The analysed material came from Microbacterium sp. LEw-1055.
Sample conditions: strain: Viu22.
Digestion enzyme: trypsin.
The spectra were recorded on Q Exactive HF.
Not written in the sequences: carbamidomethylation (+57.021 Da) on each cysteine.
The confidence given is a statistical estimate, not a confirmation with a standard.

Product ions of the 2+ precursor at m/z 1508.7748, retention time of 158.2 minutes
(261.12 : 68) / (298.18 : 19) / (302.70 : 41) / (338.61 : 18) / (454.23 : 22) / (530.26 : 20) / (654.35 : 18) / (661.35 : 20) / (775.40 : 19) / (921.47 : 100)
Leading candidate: ISPDLQGELDTISAGIIDGSIPVTSYLNQ (60%)
Precursor neutral mass: 3015.535 Da
Identified fragments:
261.12  y2
921.47  y8
298.18  b3
654.35  b6
454.23  int PDLQ
661.35  int PVTSYL